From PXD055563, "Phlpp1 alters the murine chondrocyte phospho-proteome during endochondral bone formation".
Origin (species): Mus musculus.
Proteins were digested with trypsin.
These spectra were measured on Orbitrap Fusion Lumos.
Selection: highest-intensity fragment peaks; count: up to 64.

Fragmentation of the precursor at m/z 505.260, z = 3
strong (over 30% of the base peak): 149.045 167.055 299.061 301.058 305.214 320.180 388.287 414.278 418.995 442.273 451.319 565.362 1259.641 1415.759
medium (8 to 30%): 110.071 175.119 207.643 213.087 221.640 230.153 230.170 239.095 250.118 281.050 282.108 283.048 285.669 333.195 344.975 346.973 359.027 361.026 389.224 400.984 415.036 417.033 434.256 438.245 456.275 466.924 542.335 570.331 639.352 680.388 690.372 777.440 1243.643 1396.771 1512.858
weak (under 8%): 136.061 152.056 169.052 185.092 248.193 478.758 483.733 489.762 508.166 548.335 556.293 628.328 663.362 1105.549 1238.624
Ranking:
1. [TMTpro]-HQS[Phospho]PDNK[TMTpro]: 0.99
Chemical formula: C49[13C]14H103N14[15N]4O22P | Theoretical neutral mass: 1512.7583 Da | Bonds covered: 6 of 6 | Species: Mus musculus | Observed mass: 1512.758 Da | Order taken from the database: none
Peak labels: {"110.071": "immonium H", "221.640": "b1++", "285.669": "b2++", "305.214": "cleaved tag", "320.180": "b3-H3PO4++", "389.224": "y4++", "414.278": "a1", "442.273": "b1", "451.319": "y1", "542.335": "a2", "548.335": "y2-NH3", "565.362": "y2", "570.331": "b2", "639.352": "b3-H3PO4", "663.362": "y3-NH3", "680.388": "y3", "777.440": "y4"}